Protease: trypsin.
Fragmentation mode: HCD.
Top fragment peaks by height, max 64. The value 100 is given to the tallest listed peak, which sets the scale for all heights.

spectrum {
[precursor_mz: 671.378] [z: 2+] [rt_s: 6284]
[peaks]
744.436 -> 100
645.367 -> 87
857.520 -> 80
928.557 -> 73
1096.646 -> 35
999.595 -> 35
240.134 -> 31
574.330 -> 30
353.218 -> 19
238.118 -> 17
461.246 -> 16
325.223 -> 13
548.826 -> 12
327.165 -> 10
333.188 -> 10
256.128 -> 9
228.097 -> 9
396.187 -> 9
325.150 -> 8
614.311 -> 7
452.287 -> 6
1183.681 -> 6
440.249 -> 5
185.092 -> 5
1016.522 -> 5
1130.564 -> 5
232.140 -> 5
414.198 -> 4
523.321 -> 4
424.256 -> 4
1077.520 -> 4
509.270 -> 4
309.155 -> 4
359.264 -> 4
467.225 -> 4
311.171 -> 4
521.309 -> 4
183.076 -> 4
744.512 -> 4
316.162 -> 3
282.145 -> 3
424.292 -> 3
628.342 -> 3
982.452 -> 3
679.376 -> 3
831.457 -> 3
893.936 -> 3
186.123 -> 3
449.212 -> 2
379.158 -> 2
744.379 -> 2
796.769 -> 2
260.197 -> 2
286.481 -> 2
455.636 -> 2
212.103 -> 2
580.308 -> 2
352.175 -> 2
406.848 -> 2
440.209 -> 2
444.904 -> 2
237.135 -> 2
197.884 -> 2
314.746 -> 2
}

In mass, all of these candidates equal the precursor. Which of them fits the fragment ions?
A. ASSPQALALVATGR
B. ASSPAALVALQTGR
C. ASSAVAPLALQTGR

Answer: B, ASSPAALVALQTGR. Ion types: b and y; matched: 6 for A, 13 for B and 8 for C.

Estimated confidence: high, 99%
Annotated peaks:
- 232.140: y2
- 333.188: y3
- 461.246: y4
- 574.330: y5
- 645.367: y6
- 744.436: y7
- 857.520: y8
- 928.557: y9
- 999.595: y10
- 1096.646: y11
- 548.826: y11²⁺
- 1183.681: y12
- 414.198: b5
- 316.162: y3-NH3
- 628.342: y6-NH3
- 228.097: b3-H2O
- 325.150: b4-H2O
- 396.187: b5-H2O
- 467.225: b6-H2O
- 580.308: b7-H2O
- 679.376: b8-H2O
- 185.092: internal SP
- 238.118: internal SPA-H2O
- 240.134: internal PAA
- 256.128: internal SPA
- 327.165: internal SPAA
- 353.218: internal PAAL
- 452.287: internal PAALV
- 523.321: internal PAALVA
Further peaks fit a co-eluting peptide: IPNGENELDVLK/2 at m/z 670.86, with y2 260.197, y3 359.264, b9 982.452, y9 1016.522, y10 1130.564